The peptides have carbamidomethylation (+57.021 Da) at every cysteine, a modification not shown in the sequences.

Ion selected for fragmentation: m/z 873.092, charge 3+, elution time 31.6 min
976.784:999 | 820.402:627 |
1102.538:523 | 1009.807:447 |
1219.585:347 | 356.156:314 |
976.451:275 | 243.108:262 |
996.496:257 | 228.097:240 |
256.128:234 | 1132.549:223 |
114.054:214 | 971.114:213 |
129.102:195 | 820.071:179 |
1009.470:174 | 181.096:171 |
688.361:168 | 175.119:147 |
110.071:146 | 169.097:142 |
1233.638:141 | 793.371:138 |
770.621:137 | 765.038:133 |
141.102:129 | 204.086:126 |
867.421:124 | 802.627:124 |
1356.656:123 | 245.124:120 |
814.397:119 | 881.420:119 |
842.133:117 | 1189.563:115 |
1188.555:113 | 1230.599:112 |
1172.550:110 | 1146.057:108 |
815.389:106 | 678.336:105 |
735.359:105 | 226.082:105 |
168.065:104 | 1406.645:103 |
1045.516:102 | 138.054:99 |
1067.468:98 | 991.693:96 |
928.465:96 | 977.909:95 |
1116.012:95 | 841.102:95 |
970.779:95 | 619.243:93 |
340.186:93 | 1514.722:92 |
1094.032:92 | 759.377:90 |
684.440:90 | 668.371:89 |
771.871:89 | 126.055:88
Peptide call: SAPASPN(+0.98)HAGVLSAHSSGAQTPESLSR (95%)
Share of listed intensity explained: 34%
Cleavages seen: 14 of 26
Organism: Homo sapiens
Observed mass: 2616.254 Da
Annotation:
976.784:999 <unassigned> | 820.402:627 <y_25^3> |
1102.538:523 <y_22^2> | 1009.807:447 <unassigned> |
1219.585:347 <y_12> | 356.156:314 <unassigned> |
976.451:275 <unassigned> | 243.108:262 <unassigned> |
996.496:257 <y_20^2> | 228.097:240 <unassigned> |
256.128:234 <b_3> | 1132.549:223 <y_11> |
114.054:214 <unassigned> | 971.114:213 <unassigned> |
129.102:195 <unassigned> | 820.071:179 <unassigned> |
1009.470:174 <unassigned> | 181.096:171 <unassigned> |
688.361:168 <y_6> | 175.119:147 <y_1> |
110.071:146 <imm H> | 169.097:142 <unassigned> |
1233.638:141 <unassigned> | 793.371:138 <unassigned> |
770.621:137 <unassigned> | 765.038:133 <unassigned> |
141.102:129 <unassigned> | 204.086:126 <unassigned> |
867.421:124 <prec-NH3^3> | 802.627:124 <unassigned> |
1356.656:123 <y_13> | 245.124:120 <y_2-NH3> |
814.397:119 <y_16^2> | 881.420:119 <unassigned> |
842.133:117 <unassigned> | 1189.563:115 <unassigned> |
1188.555:113 <unassigned> | 1230.599:112 <unassigned> |
1172.550:110 <b_13-H2O> | 1146.057:108 <y_23^2> |
815.389:106 <b_18^2> | 678.336:105 <unassigned> |
735.359:105 <unassigned> | 226.082:105 <unassigned> |
168.065:104 <unassigned> | 1406.645:103 <unassigned> |
1045.516:102 <y_10> | 138.054:99 <unassigned> |
1067.468:98 <unassigned> | 991.693:96 <unassigned> |
928.465:96 <unassigned> | 977.909:95 <unassigned> |
1116.012:95 <unassigned> | 841.102:95 <unassigned> |
970.779:95 <unassigned> | 619.243:93 <unassigned> |
340.186:93 <unassigned> | 1514.722:92 <y_15> |
1094.032:92 <y_22-NH3^2> | 759.377:90 <unassigned> |
684.440:90 <unassigned> | 668.371:89 <unassigned> |
771.871:89 <unassigned> | 126.055:88 <unassigned>

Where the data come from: The sample was sourced from Homo sapiens. The sample: material: immunoprecipitated FOXK2 protein; extract: FOXK2 immunoprecipitation, S-Trap digest. Digest: trypsin. Instrument: Orbitrap Fusion Lumos; fragmentation: HCD.